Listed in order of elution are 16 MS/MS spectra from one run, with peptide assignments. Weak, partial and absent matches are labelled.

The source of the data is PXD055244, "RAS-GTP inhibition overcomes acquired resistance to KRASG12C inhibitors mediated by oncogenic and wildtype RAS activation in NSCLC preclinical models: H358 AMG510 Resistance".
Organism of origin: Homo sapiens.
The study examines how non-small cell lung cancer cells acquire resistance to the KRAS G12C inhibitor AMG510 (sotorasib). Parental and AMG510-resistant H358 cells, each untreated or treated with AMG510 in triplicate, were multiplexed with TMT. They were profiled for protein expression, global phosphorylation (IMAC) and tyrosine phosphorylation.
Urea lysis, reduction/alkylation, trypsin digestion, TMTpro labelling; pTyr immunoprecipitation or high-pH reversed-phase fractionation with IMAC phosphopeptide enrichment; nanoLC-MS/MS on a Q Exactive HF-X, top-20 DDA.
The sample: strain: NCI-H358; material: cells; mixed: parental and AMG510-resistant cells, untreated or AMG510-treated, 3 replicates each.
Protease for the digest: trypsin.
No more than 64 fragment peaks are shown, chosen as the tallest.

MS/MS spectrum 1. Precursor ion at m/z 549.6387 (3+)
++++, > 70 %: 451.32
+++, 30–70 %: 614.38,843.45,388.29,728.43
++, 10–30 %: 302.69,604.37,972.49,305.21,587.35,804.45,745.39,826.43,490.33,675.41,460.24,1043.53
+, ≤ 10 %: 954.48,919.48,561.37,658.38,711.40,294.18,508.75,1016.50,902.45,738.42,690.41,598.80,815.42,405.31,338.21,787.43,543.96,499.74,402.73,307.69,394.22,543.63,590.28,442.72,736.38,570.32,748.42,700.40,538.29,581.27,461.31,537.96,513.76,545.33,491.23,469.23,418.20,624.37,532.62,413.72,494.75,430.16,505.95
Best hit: NGK[+304.2071]AEDNYK[+304.2071]
Match confidence: 0.99
Other possibilities: none
Formula: C59[13C]14H117N15[15N]4O23
Calculated mass: 1645.8921 Da
Order taken from the database: N1-G2
Fragment annotation:
mz,ion
294.18,b3-NH3++
302.69,b3++
305.21,cleaved tag
307.69,y2++
338.21,b4++
394.22,b5-NH3++
402.73,b5++
413.72,y4-NH3++
430.16,int(AEDN)
451.32,y1
460.24,b6++
490.33,int(GK[+304.2071])
508.75,b7-NH3++
513.76,y6-NH3++
543.63,parent-H2O+++
543.96,parent-NH3+++
561.37,int(GK[+304.2071]A)
587.35,b3-NH3
590.28,b8-NH3++
598.80,b8++
604.37,b3
614.38,y2
658.38,b4-NH3
675.41,b4
690.41,int(GK[+304.2071]AE)
711.40,y3-NH3
728.43,y3
738.42,y7++
748.42,int(K[+304.2071]AED)
787.43,b5-NH3
804.45,b5
826.43,y4-NH3
843.45,y4
902.45,b6-NH3
919.48,b6
954.48,y5-H2O
972.49,y5
1016.50,b7-NH3
1043.53,y6

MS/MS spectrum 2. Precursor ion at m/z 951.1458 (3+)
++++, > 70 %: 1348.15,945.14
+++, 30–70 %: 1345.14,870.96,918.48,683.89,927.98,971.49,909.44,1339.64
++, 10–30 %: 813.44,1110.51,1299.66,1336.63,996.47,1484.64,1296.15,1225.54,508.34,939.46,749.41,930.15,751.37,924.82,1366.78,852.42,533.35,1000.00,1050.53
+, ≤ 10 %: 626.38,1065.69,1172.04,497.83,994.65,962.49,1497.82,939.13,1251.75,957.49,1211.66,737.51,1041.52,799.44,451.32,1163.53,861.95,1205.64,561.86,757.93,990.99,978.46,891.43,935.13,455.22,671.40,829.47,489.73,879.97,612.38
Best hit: [+304.2071]-K[+304.2071]TGVAGEDMQDNSGTY[+79.9663]GK[+304.2071] with an M+1 precursor
Match confidence: 0.99
Other possibilities: none
Formula: C99[13C]21H196N25[15N]6O43PS
Calculated mass: 2849.4088 Da
Protein: Protein kinase C delta type (PRKCD, Q05655)
Order taken from the database: T2-V4
Fragment annotation:
mz,ion
451.32,y1
455.22,y5++
489.73,y6-H2O++
497.83,b4++
508.34,y2
533.35,b5++
561.86,b6++
626.38,b7++
683.89,b8++
737.51,b1
749.41,b9++
751.37,y3
813.44,b10++
852.42,y4
861.95,b11-H2O++
870.96,b11++
891.43,y5-H2O
909.44,y5
927.98,b12++
945.14,parent-NH3+++
962.49,b13-H2O++
971.49,b13++
978.46,y6-H2O
990.99,b14-H2O++
994.65,b4
996.47,y6
1000.00,b14++
1041.52,b15-H2O++
1050.53,b15++
1065.69,b5
1110.51,y7
1163.53,b16-NH3++
1172.04,b16++
1225.54,y8
1251.75,b7
1366.78,b8
1484.64,y10
1497.82,b9

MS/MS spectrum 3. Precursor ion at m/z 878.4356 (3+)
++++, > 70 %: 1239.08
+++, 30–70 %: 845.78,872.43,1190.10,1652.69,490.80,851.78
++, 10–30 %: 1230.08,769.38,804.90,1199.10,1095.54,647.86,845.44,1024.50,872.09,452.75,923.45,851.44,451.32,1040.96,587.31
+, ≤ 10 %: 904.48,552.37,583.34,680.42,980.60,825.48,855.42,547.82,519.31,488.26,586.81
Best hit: [+304.2071]-GK[+304.2071]ADGGAEY[+79.9663]ATY[+79.9663]QTK[+304.2071] with an M+1 precursor
Match confidence: 0.99
Other possibilities: none
Formula: C91[13C]21H179N21[15N]6O40P2
Calculated mass: 2631.2805 Da
Order taken from the database: G1-D4
Fragment annotation:
mz,ion
451.32,y1
490.80,b4++
519.31,b5++
547.82,b6++
552.37,y2
583.34,b7++
647.86,b8++
680.42,y3
769.38,b9++
804.90,b10++
845.44,parent-H3PO4+++
845.78,parent-H3PO4+++ 13C
855.42,b11++
872.09,parent-H2O+++
872.43,parent-NH3+++
923.45,y4
980.60,b4
1024.50,y5
1040.96,b13++
1095.54,y6
1652.69,y11

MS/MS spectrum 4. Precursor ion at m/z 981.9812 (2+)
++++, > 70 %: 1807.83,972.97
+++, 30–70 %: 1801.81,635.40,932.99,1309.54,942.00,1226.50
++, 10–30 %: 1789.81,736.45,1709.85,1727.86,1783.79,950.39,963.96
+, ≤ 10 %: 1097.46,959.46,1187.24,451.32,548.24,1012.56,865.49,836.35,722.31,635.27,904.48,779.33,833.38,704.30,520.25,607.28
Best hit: [+304.2071]-Y[+79.9663]SSGGNFETPSK[+304.2071] with an M+1 precursor
Match confidence: 0.99
Other possibilities: none
Formula: C71[13C]14H131N16[15N]4O30P
Calculated mass: 1960.9429 Da
Protein: Occludin (OCLN, Q16625)
Order taken from the database: P10-S11
Fragment annotation:
mz,ion
451.32,y1
520.25,a1
548.24,b1
607.28,a2
635.27,b2
635.40,y3
704.30,b3-H2O
722.31,b3
736.45,y4
779.33,b4
836.35,b5
865.49,y5
950.39,b6
972.97,parent-NH3++
1012.56,y6
1097.46,b7
1226.50,b8
1309.54,b9-H2O

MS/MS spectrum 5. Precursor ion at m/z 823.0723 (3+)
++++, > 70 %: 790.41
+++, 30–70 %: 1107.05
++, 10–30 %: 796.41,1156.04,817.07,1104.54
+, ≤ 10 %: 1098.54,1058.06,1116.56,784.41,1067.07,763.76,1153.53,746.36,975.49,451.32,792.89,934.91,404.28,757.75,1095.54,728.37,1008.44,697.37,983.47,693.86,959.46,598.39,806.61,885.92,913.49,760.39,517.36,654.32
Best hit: [+304.2071]-VIY[+79.9663]SQPSARS[+79.9663]EGEFK[+304.2071] with an M+1 precursor
Match confidence: 0.95
Other possibilities: none
Formula: C91[13C]14H168N22[15N]4O37P2
Calculated mass: 2465.1890 Da
Protein: Junctional adhesion molecule A (F11R, Q9Y624)
Order taken from the database: S4-Q5, P6-S7, A8-R9, E11-E13
Fragment annotation:
mz,ion
404.28,b1
451.32,y1
517.36,b2
598.39,y2
654.32,y8++
693.86,b9++
697.37,y10-H3PO4++
728.37,b10-H3PO4++
746.36,y10++
760.39,b3
792.89,b11-H3PO4++
817.07,parent-NH3+++
885.92,b13-H3PO4++
913.49,y5
934.91,b13++
959.46,b14-H3PO4++
975.49,b5
1008.44,b14++

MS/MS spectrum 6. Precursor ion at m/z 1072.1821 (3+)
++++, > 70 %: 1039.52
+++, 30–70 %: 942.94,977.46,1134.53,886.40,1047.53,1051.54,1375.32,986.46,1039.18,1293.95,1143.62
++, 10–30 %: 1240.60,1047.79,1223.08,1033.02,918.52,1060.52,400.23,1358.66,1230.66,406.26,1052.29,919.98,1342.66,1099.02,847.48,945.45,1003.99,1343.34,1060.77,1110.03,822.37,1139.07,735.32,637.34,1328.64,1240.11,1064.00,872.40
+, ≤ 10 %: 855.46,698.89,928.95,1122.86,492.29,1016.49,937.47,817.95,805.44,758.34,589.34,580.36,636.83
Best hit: [+304.2071]-MK[+304.2071]DC[+57.0215]EY[+79.9663]QQISPGAAPLPAS[+79.9663]PGAR with an M+2 precursor
Match confidence: 0.99
Other possibilities: none
Formula: C120[13C]14H218N32[15N]4O46P2S2
Calculated mass: 3211.5094 Da
Protein: Palmitoyltransferase ZDHHC18 (ZDHHC18, Q9NUE0)
Order taken from the database: M1-D3, C4-E5, P11-A13, P15-L16, P17-S19, P20-R23
Fragment annotation:
mz,ion
400.23,y4
492.29,b3++
636.83,b5++
637.34,y7-H3PO4
735.32,y7
758.34,b6++
822.37,b7++
847.48,y9-H3PO4
886.40,b8++
918.52,y10-H3PO4
942.94,b9++
945.45,y9
977.46,b10-H2O++
986.46,b10++
1016.49,y10
1099.02,b13++
1134.53,b14++
1230.66,y14-H3PO4
1328.64,y14

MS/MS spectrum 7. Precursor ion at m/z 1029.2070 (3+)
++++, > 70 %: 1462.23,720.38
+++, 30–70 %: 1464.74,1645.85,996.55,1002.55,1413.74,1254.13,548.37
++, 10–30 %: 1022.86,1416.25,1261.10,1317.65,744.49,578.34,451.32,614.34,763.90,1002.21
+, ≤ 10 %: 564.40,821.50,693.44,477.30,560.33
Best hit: [+304.2071]-ATTPPNQGRPDSPVY[+79.9663]ANLQELK[+304.2071] with an M+1 precursor
Match confidence: 0.90
Other possibilities: none
Formula: C120[13C]14H217N32[15N]4O44P
Calculated mass: 3083.5938 Da
Protein: Rho GTPase-activating protein 12 (ARHGAP12, Q8IWW6)
Order taken from the database: A1-T2, P4-R9, P10-D11, P13-Y15, A16-L18
Fragment annotation:
mz,ion
451.32,y1
477.30,b2
560.33,y7++
564.40,y2
578.34,b3
614.34,b9++
693.44,y3
720.38,b11++
763.90,b12++
821.50,y4
1022.86,parent-H2O+++
1254.13,y19++
1261.10,b20++
1317.65,b21++
1645.85,y11

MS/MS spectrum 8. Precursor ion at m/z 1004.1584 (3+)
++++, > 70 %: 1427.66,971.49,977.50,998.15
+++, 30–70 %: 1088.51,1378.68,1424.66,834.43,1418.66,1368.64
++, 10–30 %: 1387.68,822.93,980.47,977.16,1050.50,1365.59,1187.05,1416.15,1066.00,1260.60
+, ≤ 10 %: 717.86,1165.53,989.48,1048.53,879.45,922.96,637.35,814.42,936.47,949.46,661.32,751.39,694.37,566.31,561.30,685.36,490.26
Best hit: [+304.2071]-SSSAGGQGSY[+79.9663]VPLLRDTDSSVASEVR with an M+1 precursor
Match confidence: 0.99
Other possibilities: none
Formula: C116[13C]7H203N34[15N]2O49P
Calculated mass: 3008.4413 Da
Protein: Lipolysis-stimulated lipoprotein receptor (LSR, Q86X29)
Order taken from the database: S1-S3, S9-V11, P12-L13, S19-V21, S23-E24, V25-R26
Fragment annotation:
mz,ion
490.26,y4
561.30,y5
566.31,b3
637.35,b4
661.32,y12++
694.37,b5
717.86,y13++
751.39,b6
814.42,y15-NH3++
822.93,y15++
834.43,y8
879.45,b7
922.96,b15++
936.47,b8
949.46,y9
980.47,b16++
998.15,parent-NH3+++
1050.50,y10
1066.00,y19++
1088.51,b18++
1165.53,y11
1187.05,y22++
1260.60,b22++
1365.59,b11
1368.64,b24++

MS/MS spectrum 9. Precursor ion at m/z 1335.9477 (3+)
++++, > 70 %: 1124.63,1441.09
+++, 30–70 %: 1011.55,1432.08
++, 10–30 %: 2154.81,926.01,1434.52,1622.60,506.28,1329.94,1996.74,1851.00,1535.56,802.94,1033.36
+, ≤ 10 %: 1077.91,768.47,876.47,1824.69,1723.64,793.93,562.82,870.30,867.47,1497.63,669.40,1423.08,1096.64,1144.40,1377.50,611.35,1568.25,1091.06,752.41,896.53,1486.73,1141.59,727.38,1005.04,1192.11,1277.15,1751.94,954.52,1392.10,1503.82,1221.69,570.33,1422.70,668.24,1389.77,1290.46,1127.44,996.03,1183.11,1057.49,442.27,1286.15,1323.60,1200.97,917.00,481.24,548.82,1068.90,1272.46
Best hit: [+304.2071]-HQVVQDLPPANTFVGTGDTTSTGSEQYSDYSY[+79.9663]R with an M+1 precursor
Match confidence: 0.50
Other possibilities: [+304.2071]-HQVVQDLPPANTFVGTGDTTSTGSEQYSDY[+79.9663]SYR with an M+1 precursor 0.50
Protein: Protocadherin-1 (PCDH1, Q08174)
Fragment annotation for the first candidate:
mz,ion
442.27,b1
481.24,int(PPANT)
506.28,b6++
562.82,b7++
570.33,b2
611.35,b8++
668.24,y4
669.40,b3
752.41,b11++
768.47,b4
793.93,b12-H2O++
802.94,b12++
867.47,b13-H2O++
870.30,y6
876.47,b13++
896.53,b5
917.00,b14-H2O++
926.01,b14++
954.52,b15++
996.03,b16-H2O++
1005.04,b16++
1011.55,b6
1033.36,y7
1068.90,y19-H2O++
1077.91,y19++
1091.06,b18++
1096.64,a7
1124.63,b7
1127.44,y20++
1141.59,b19++
1144.40,y8-NH3
1183.11,b20-H2O++
1192.11,b20++
1200.97,y21++
1221.69,b8
1272.46,y9-H2O
1277.15,b22-H2O++
1286.15,b22++
1290.46,y9
1329.94,parent-NH3+++
1377.50,y10
1389.77,b10
1422.70,b25++
1432.08,y26-H2O++
1434.52,y11
1441.09,y26++
1486.73,b26++
1497.63,y27++
1503.82,b11
1535.56,y12
1568.25,b27++
1622.60,y13
1723.64,y14
1751.94,b13
1824.69,y15
1851.00,b14
1996.74,y17
2154.81,y19

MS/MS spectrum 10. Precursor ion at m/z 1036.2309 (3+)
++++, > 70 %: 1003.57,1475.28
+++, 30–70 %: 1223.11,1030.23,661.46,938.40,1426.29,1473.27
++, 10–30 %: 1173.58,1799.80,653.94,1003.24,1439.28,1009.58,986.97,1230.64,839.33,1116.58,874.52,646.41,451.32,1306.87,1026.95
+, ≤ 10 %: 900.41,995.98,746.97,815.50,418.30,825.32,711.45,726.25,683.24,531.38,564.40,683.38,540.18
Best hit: [+304.2071]-LLDIDETEY[+79.9663]HADGGK[+304.2071]VPIK[+304.2071] with an M+1 precursor
Match confidence: 0.99
Other possibilities: none
Formula: C118[13C]21H225N26[15N]6O44P
Calculated mass: 3104.6617 Da
Protein: Receptor tyrosine-protein kinase erbB-2 (ERBB2, P04626)
Order taken from the database: I4-D5, T7-Y9, G13-K15
Fragment annotation:
mz,ion
418.30,b1
451.32,y1
531.38,b2
564.40,y2
646.41,b3
653.94,y7++
661.46,y3
711.45,y8++
746.97,y9++
815.50,y10++
874.52,b5
900.41,b12++
1003.24,parent-H3PO4+++
1003.57,b6
1030.23,parent-NH3+++
1116.58,y14++
1173.58,b15++
1223.11,b16++
1230.64,y16++
1306.87,y7
1799.80,b12

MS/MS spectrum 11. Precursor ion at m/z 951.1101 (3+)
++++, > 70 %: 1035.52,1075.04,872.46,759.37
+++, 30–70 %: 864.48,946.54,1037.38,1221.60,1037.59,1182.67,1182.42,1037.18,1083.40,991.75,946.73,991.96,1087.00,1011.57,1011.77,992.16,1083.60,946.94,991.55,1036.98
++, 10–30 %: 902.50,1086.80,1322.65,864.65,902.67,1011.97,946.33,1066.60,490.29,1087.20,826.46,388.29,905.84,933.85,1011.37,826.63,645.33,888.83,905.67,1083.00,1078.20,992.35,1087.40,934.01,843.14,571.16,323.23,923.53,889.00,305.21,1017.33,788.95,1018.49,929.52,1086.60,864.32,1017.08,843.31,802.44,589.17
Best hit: [+304.2071]-VS[+79.9663]QDDPEVQFTWYINNEQVR
Match confidence: 0.85
Other possibilities: something else 0.15
Formula: C117[13C]7H185N30[15N]2O43P
Calculated mass: 2850.3186 Da
Order taken from the database: V1-F10, N16-R20
Fragment annotation:
mz,ion
305.21,cleaved tag
645.33,y5
759.37,y6
872.46,y7
1018.49,y8-NH3
1035.52,y8
1221.60,y9
1322.65,y10

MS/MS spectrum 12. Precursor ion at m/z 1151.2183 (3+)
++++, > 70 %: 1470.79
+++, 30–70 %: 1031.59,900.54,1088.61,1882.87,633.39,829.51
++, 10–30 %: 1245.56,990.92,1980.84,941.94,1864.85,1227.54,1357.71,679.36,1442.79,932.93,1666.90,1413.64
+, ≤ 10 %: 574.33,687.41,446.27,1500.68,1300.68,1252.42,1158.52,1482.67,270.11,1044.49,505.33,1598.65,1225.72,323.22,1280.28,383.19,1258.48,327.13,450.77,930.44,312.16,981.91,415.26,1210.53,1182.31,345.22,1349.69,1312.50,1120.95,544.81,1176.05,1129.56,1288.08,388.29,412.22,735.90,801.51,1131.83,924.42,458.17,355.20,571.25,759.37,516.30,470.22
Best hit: [+304.2071]-TVQPVAMGPDGLPVDASS[+79.9663]VSNNY[+79.9663]IQTLGR with an M+1 precursor
Match confidence: 0.50
Other possibilities: [+304.2071]-TVQPVAMGPDGLPVDASSVS[+79.9663]NNY[+79.9663]IQTLGR with an M+1 precursor 0.40; [+304.2071]-TVQPVAMGPDGLPVDAS[+79.9663]SVSNNY[+79.9663]IQTLGR with an M+1 precursor 0.05
Protein: Catenin delta-1 (CTNND1, O60716)
Fragment annotation for the first candidate:
mz,ion
270.11,int(GPD)
312.16,int(PVD)
327.13,int(GPDG)
345.22,y3
383.19,int(PDGL)
446.27,y4
470.22,int(PVDAS)
505.33,b2
571.25,y9-NH3++
574.33,y5
633.39,b3
687.41,y6
801.51,a5
829.51,b5
900.54,b6
930.44,y7
941.94,y17-H3PO4++
981.91,y17-H2O++
990.92,y17++
1031.59,b7
1044.49,y8
1088.61,b8
1158.52,y9
1210.53,y22++
1227.54,y10-H2O
1245.56,y10
1300.68,b10
1357.71,b11
1413.64,y12-H3PO4
1442.79,a12
1470.79,b12
1500.68,y13-H3PO4
1598.65,y13
1666.90,b14
1882.87,y17-H3PO4
1980.84,y17

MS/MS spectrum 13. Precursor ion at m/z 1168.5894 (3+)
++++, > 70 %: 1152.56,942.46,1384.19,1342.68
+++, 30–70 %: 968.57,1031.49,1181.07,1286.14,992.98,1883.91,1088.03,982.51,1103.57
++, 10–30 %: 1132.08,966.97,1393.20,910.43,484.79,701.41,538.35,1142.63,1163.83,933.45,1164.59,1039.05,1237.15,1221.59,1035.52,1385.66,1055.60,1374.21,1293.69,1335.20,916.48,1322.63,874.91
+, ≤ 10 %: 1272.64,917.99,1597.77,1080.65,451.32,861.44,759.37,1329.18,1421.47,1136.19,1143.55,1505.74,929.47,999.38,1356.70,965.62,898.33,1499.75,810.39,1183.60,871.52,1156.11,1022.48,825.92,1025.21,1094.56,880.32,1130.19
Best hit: [+304.2071]-IHT[+79.9663]GERPFEC[+57.0215]QEC[+57.0215]GK[+304.2071]AFC[+57.0215]RK[+304.2071] with an M+1 precursor
Match confidence: 0.40
Other possibilities: something else 0.60
Fragment annotation:
mz,ion
451.32,y1
1164.59,y13++
1322.63,b8
1384.19,y17++

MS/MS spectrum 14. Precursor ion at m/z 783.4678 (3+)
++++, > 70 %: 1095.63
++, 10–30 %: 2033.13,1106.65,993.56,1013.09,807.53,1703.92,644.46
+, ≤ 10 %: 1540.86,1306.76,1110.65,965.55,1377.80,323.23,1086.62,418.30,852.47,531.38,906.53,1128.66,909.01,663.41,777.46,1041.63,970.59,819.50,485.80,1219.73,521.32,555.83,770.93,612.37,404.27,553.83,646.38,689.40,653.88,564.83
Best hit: unidentified

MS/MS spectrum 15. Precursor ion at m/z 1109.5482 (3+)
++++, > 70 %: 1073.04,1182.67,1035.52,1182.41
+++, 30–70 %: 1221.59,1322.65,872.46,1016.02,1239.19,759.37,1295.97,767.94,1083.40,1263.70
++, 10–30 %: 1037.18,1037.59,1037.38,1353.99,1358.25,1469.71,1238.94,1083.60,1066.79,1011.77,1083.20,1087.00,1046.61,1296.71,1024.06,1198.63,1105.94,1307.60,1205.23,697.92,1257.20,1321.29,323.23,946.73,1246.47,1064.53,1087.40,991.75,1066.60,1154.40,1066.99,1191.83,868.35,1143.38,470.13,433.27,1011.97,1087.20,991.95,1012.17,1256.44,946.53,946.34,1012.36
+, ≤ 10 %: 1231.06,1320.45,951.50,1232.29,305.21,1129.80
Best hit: [+304.2071]-GAPPSTFK[+304.2071]GT[+79.9663]PTAENPEY[+79.9663]LGLDVPV with an M+1 precursor
Match confidence: 0.65
Other possibilities: [+304.2071]-GAPPS[+79.9663]TFK[+304.2071]GTPTAENPEY[+79.9663]LGLDVPV with an M+1 precursor 0.10; something else 0.25
Fragment annotation for the first candidate:
mz,ion
305.21,cleaved tag
433.27,b2
697.92,b8++
767.94,b10-H3PO4++
951.50,b13++
1016.02,b14++
1024.06,b15-H3PO4++
1064.53,b15-NH3++
1073.04,b15++
1307.60,b18++

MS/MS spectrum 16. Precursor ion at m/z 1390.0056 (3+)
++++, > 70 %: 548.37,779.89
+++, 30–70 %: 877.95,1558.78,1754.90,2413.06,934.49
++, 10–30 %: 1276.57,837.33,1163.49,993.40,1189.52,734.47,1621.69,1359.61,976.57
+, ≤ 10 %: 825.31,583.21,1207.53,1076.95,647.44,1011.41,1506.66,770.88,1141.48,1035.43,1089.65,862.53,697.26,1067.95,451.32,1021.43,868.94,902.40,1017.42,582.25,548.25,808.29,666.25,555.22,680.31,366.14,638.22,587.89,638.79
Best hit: [+304.2071]-Y[+79.9663]SSDPTGALTEDSIDDTFLPVPEY[+79.9663]INQSVPK[+304.2071] with an M+1 precursor
Match confidence: 0.90
Other possibilities: none
Formula: C167[13C]14H280N36[15N]4O67P2
Calculated mass: 4165.9559 Da
Protein: Epidermal growth factor receptor (EGFR, P00533)
Order taken from the database: Y1-D4, P5-T6, G7-A8, T10-E11, S13-F18, P20-V21, P22-Y24
Fragment annotation:
mz,ion
451.32,y1
548.37,y2
583.21,int(PEY[+79.9663]I)
647.44,y3
666.25,int(PVPEY[+79.9663])
697.26,int(PEY[+79.9663]IN)
734.47,y4
770.88,y10-H2O++
779.89,y10++
825.31,int(PEY[+79.9663]INQ)
837.33,b4
862.53,y5
868.94,y12-H2O++
877.95,y12++
934.49,y13++
976.57,y6
1017.42,b6-H2O
1035.43,b6
1089.65,y7
1163.49,b8
1276.57,b9
1359.61,b10-H2O
1506.66,b11
1558.78,y10
1621.69,b12
1754.90,y12
2413.06,b19